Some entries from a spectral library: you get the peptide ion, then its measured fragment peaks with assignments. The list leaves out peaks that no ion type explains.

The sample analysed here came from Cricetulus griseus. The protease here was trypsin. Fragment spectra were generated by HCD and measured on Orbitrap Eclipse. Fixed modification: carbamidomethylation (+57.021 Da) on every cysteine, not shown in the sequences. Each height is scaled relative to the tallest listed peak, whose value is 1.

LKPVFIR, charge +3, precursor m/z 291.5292
<pre>
mz:101.108 rel:0.025 ion:Imm-K
mz:112.087 rel:0.044 ion:Imm-R-NH3
mz:120.081 rel:1.000 ion:Imm-F
mz:157.109 rel:0.028 ion:y(1)-H2O
mz:158.093 rel:0.135 ion:y(1)-NH3
mz:169.134 rel:0.476 ion:internal-PV-CO
mz:175.119 rel:0.787 ion:y(1)
mz:197.129 rel:0.170 ion:internal-PV
mz:211.144 rel:0.059 ion:b(4)-NH3²⁺
mz:225.160 rel:0.027 ion:b(2)-NH3
mz:226.155 rel:0.109 ion:internal-KP
mz:233.165 rel:0.213 ion:internal-FI-CO
mz:242.187 rel:0.047 ion:b(2)
mz:247.144 rel:0.022 ion:internal-VF
mz:261.160 rel:0.044 ion:internal-FI
mz:271.177 rel:0.154 ion:y(2)-NH3
mz:288.204 rel:0.790 ion:y(2)
mz:316.201 rel:0.057 ion:y(5)²⁺
mz:325.224 rel:0.066 ion:internal-KPV
mz:344.197 rel:0.063 ion:internal-PVF
mz:418.246 rel:0.071 ion:y(3)-NH3
mz:421.282 rel:0.039 ion:b(4)-NH3
mz:435.272 rel:0.571 ion:y(3)
mz:534.341 rel:0.171 ion:y(4)
mz:614.368 rel:0.021 ion:y(5)-NH3
mz:631.393 rel:0.363 ion:y(5)
</pre>
ID confidence: 98%

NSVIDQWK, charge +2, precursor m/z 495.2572
<pre>
mz:129.103 rel:0.478 ion:y(1)-H2O
mz:130.087 rel:0.143 ion:y(1)-NH3
mz:147.113 rel:0.221 ion:y(1)
mz:174.088 rel:0.289 ion:a(2)
mz:184.072 rel:0.075 ion:b(2)-H2O
mz:202.083 rel:0.290 ion:b(2)
mz:283.141 rel:0.189 ion:b(3)-H2O
mz:284.125 rel:0.081 ion:b(3)-NH3
mz:301.152 rel:0.227 ion:b(3)
mz:333.193 rel:0.217 ion:y(2)
mz:357.178 rel:0.135 ion:internal-IDQ
mz:444.225 rel:0.087 ion:y(3)-NH3
mz:461.257 rel:0.158 ion:y(3)
mz:486.254 rel:0.076 ion:parent-H2O²⁺
mz:576.279 rel:0.416 ion:y(4)
mz:689.363 rel:1.000 ion:y(5)
mz:788.432 rel:0.465 ion:y(6)
mz:875.464 rel:0.109 ion:y(7)
</pre>
ID confidence: 99%

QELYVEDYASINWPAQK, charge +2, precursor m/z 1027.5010
<pre>
mz:229.119 rel:0.029 ion:internal-VE
mz:230.114 rel:0.106 ion:a(2)
mz:235.144 rel:0.046 ion:internal-YV-CO
mz:240.098 rel:0.104 ion:b(2)-H2O
mz:241.082 rel:0.056 ion:b(2)-NH3
mz:243.134 rel:0.030 ion:internal-EL
mz:249.160 rel:0.044 ion:internal-LY-CO
mz:257.161 rel:0.051 ion:y(2)-H2O
mz:258.109 rel:0.387 ion:b(2)
mz:258.145 rel:0.057 ion:y(2)-NH3
mz:263.139 rel:0.031 ion:internal-YV
mz:275.172 rel:0.070 ion:y(2)
mz:277.155 rel:0.061 ion:internal-LY
mz:297.156 rel:0.109 ion:internal-PAQ
mz:315.167 rel:0.042 ion:internal-SIN
mz:344.145 rel:0.031 ion:internal-VED
mz:346.209 rel:0.058 ion:y(3)
mz:353.182 rel:0.133 ion:b(3)-H2O
mz:354.166 rel:0.183 ion:b(3)-NH3
mz:371.193 rel:0.466 ion:b(3)
mz:406.198 rel:0.036 ion:internal-ELY
mz:425.250 rel:0.037 ion:y(4)-H2O
mz:443.262 rel:1.000 ion:y(4)
mz:506.262 rel:0.043 ion:a(4)
mz:507.210 rel:0.042 ion:internal-YVED
mz:516.246 rel:0.084 ion:b(4)-H2O
mz:517.231 rel:0.180 ion:b(4)-NH3
mz:534.257 rel:0.130 ion:b(4)
mz:615.315 rel:0.042 ion:b(5)-H2O
mz:616.301 rel:0.096 ion:b(5)-NH3
mz:629.341 rel:0.213 ion:y(5)
mz:633.325 rel:0.045 ion:b(5)
mz:726.360 rel:0.050 ion:y(6)-NH3
mz:743.385 rel:0.268 ion:y(6)
mz:856.468 rel:0.090 ion:y(7)
mz:859.384 rel:0.050 ion:b(7)-H2O
mz:943.501 rel:0.239 ion:y(8)
mz:1014.538 rel:0.197 ion:y(9)
mz:1018.493 rel:0.083 ion:parent-H2O²⁺
mz:1018.995 rel:0.138 ion:parent-H2O²⁺+i
mz:1177.601 rel:0.127 ion:y(10)
mz:1292.628 rel:0.190 ion:y(11)
mz:1403.662 rel:0.043 ion:y(12)-H2O
mz:1404.656 rel:0.053 ion:y(12)-NH3
mz:1407.645 rel:0.037 ion:b(12)-H2O
mz:1421.672 rel:0.326 ion:y(12)
mz:1520.739 rel:0.188 ion:y(13)
mz:1683.804 rel:0.120 ion:y(14)
mz:1796.884 rel:0.042 ion:y(15)
mz:1797.891 rel:0.053 ion:y(15)+i
</pre>
ID confidence: 99%

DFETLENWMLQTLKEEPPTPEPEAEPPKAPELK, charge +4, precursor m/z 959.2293
<pre>
mz:227.103 rel:0.095 ion:internal-EP
mz:235.108 rel:0.501 ion:a(2)
mz:260.197 rel:0.132 ion:y(2)
mz:263.103 rel:0.315 ion:b(2)
mz:296.161 rel:0.082 ion:internal-PPT
mz:387.188 rel:0.039 ion:internal-KEE
mz:392.146 rel:0.157 ion:b(3)
mz:427.183 rel:0.069 ion:internal-EPEA
mz:440.269 rel:0.170 ion:y(8)²⁺
mz:475.183 rel:0.203 ion:b(4)-H2O
mz:486.293 rel:0.109 ion:y(4)
mz:493.194 rel:0.170 ion:b(4)
mz:522.257 rel:0.089 ion:internal-PPTPE
mz:557.331 rel:0.063 ion:y(5)
mz:588.267 rel:0.146 ion:b(5)-H2O
mz:606.278 rel:0.060 ion:b(5)
mz:609.657 rel:0.294 ion:y(17)³⁺
mz:653.281 rel:0.046 ion:internal-PEPEAE
mz:653.357 rel:0.366 ion:y(12)²⁺
mz:735.319 rel:0.052 ion:b(6)
mz:766.404 rel:0.295 ion:y(14)²⁺
mz:782.479 rel:0.048 ion:y(7)
mz:865.454 rel:0.131 ion:y(16)²⁺
mz:879.531 rel:0.360 ion:y(8)
mz:904.976 rel:0.052 ion:y(17)-H2O²⁺
mz:913.981 rel:1.000 ion:y(17)²⁺
mz:933.821 rel:0.047 ion:y(25)³⁺
mz:954.974 rel:0.044 ion:parent-NH3⁴⁺
mz:955.224 rel:0.052 ion:parent-NH3⁴⁺+i
mz:955.476 rel:0.082 ion:parent-NH3⁴⁺+2i
mz:1008.571 rel:0.042 ion:y(9)
mz:1033.863 rel:0.051 ion:y(27)³⁺
mz:1035.444 rel:0.050 ion:b(8)
mz:1043.024 rel:0.041 ion:y(19)²⁺
mz:1076.876 rel:0.074 ion:y(28)³⁺
mz:1077.211 rel:0.160 ion:y(28)³⁺+i
mz:1079.611 rel:0.058 ion:y(10)
mz:1107.074 rel:0.039 ion:y(20)²⁺
mz:1107.575 rel:0.062 ion:y(20)²⁺+i
mz:1148.256 rel:0.046 ion:y(30)³⁺
mz:1208.653 rel:0.044 ion:y(11)
mz:1214.135 rel:0.041 ion:y(22)²⁺
mz:1305.706 rel:0.220 ion:y(12)
mz:1531.801 rel:0.119 ion:y(14)
</pre>
ID confidence: 99%

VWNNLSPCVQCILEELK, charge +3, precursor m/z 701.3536
<pre>
mz:159.092 rel:0.100 ion:Imm-W
mz:201.123 rel:0.140 ion:internal-LS
mz:215.139 rel:0.124 ion:internal-LE-CO
mz:228.134 rel:0.155 ion:internal-NL
mz:229.093 rel:0.188 ion:internal-NN
mz:243.134 rel:0.177 ion:internal-LE
mz:258.091 rel:0.357 ion:internal-PC
mz:258.160 rel:0.091 ion:a(2)
mz:260.197 rel:0.297 ion:y(2)
mz:286.155 rel:0.220 ion:b(2)
mz:342.177 rel:0.189 ion:internal-NNL
mz:356.218 rel:0.090 ion:internal-ILE
mz:357.160 rel:0.167 ion:internal-PCV
mz:371.229 rel:0.135 ion:y(3)-H2O
mz:372.177 rel:0.083 ion:internal-LEE
mz:388.167 rel:0.088 ion:internal-CVQ
mz:389.240 rel:0.121 ion:y(3)
mz:400.199 rel:0.096 ion:b(3)
mz:415.172 rel:0.093 ion:internal-WNN
mz:444.192 rel:0.084 ion:internal-SPCV
mz:485.218 rel:0.225 ion:internal-PCVQ
mz:500.272 rel:0.083 ion:y(4)-H2O
mz:507.768 rel:0.118 ion:y(8)-H2O²⁺
mz:514.242 rel:0.196 ion:b(4)
mz:518.283 rel:0.419 ion:y(4)
mz:528.257 rel:0.095 ion:internal-WNNL
mz:599.330 rel:0.139 ion:a(5)
mz:610.300 rel:0.167 ion:b(5)-NH3
mz:627.325 rel:0.443 ion:b(5)
mz:631.367 rel:0.556 ion:y(5)
mz:686.336 rel:0.109 ion:y(11)-NH3²⁺
mz:694.850 rel:1.000 ion:y(11)²⁺
mz:697.335 rel:0.264 ion:b(6)-NH3
mz:714.358 rel:0.335 ion:b(6)
mz:738.365 rel:0.287 ion:y(12)²⁺
mz:744.452 rel:0.338 ion:y(6)
mz:904.482 rel:0.928 ion:y(7)
mz:954.414 rel:0.161 ion:b(8)-NH3
mz:971.439 rel:0.137 ion:b(8)
mz:1014.529 rel:0.123 ion:y(8)-H2O
mz:1015.515 rel:0.418 ion:y(8)-NH3
mz:1032.541 rel:0.763 ion:y(8)
mz:1131.609 rel:0.444 ion:y(9)
mz:1388.692 rel:0.352 ion:y(11)
</pre>
ID confidence: 99%

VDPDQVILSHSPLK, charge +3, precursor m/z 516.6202
<pre>
mz:130.086 rel:0.095 ion:y(1)-NH3
mz:147.113 rel:0.194 ion:y(1)
mz:185.092 rel:0.117 ion:internal-SP
mz:187.108 rel:0.500 ion:a(2)
mz:199.181 rel:0.241 ion:internal-IL-CO
mz:201.124 rel:0.135 ion:internal-LS
mz:213.087 rel:0.192 ion:internal-DP
mz:215.103 rel:0.438 ion:b(2)
mz:227.176 rel:0.090 ion:internal-IL
mz:228.135 rel:0.072 ion:internal-QV
mz:244.093 rel:0.095 ion:internal-DQ
mz:341.146 rel:0.427 ion:internal-PDQ
mz:343.162 rel:0.062 ion:internal-DQV
mz:357.251 rel:0.198 ion:y(3)
mz:440.215 rel:0.339 ion:internal-PDQV
mz:444.283 rel:0.189 ion:y(4)
mz:445.255 rel:0.842 ion:y(12)³⁺
mz:447.775 rel:0.057 ion:y(8)²⁺
mz:552.334 rel:0.104 ion:y(10)-H2O²⁺
mz:552.830 rel:0.144 ion:y(10)-NH3²⁺
mz:553.300 rel:0.134 ion:internal-PDQVI
mz:555.243 rel:0.073 ion:b(5)
mz:561.339 rel:0.111 ion:y(10)²⁺
mz:581.342 rel:0.105 ion:y(5)
mz:618.852 rel:0.208 ion:y(11)²⁺
mz:650.363 rel:0.055 ion:y(6)-H2O
mz:658.374 rel:0.086 ion:y(12)-H2O²⁺
mz:666.383 rel:0.056 ion:internal-PDQVIL
mz:667.379 rel:1.000 ion:y(12)²⁺
mz:724.892 rel:0.179 ion:y(13)²⁺
mz:725.394 rel:0.179 ion:y(13)²⁺+i
mz:763.447 rel:0.059 ion:y(7)-H2O
mz:781.458 rel:0.443 ion:y(7)
mz:894.542 rel:0.441 ion:y(8)
mz:993.611 rel:0.175 ion:y(9)
mz:1121.670 rel:0.072 ion:y(10)
</pre>
ID confidence: 99%